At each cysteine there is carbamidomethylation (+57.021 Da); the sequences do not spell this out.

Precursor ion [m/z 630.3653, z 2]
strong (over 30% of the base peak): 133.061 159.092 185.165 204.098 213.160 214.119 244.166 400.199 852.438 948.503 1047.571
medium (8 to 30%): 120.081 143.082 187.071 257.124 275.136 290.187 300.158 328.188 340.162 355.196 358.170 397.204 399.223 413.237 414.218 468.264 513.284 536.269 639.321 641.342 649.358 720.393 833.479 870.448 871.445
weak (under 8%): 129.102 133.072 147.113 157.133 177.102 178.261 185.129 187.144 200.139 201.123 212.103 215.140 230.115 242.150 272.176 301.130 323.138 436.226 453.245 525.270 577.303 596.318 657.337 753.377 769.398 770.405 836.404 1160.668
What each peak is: 147.113 -> y(1) +K; 244.166 -> y(2) +P; 536.269 -> y(4) +YE; 649.358 -> y(5) +I; 720.393 -> y(6) +A; 833.479 -> y(7) +L; 948.503 -> y(8) +D; 1047.571 -> y(9) +V; 213.160 -> b(2) +VL; 129.102 -> y(1)-H2O; 355.196 -> y(3)-H2O; 185.165 -> a(2); 328.188 -> internal LVD; 399.223 -> internal VDLA; 413.237 -> internal DLAI
Putative peptide: VLVDLAIYEPK - very high, 99%
PTMs: none
Chemical formula: C60H98N12O17
Error: -1.0 ppm
Share of listed intensity explained: 32%
Cleavages seen: 8 of 10
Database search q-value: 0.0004
Source protein: Large ribosomal subunit protein bL20m (Mrpl20, Q9CQL4)
Organism: Mus musculus
Order not shown by the fragments: V1-L2, Y8-E9

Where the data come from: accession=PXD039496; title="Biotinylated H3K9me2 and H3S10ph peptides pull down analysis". The biological material was derived from Mus musculus. Recorded for this sample: strain: EGFP-SSC cell line; material: spermatogonial stem cell lysate; treatment: H3K9me2 peptide bait; time: 48 h differentiation co-culture; extract: biotin-streptavidin peptide pull-down, on-bead digest. Peptides were produced with trypsin as the protease. The mass spectrometer was Orbitrap Fusion Lumos. Fragment m/z values are singly charged equivalents where a charge could be assigned, and as recorded otherwise.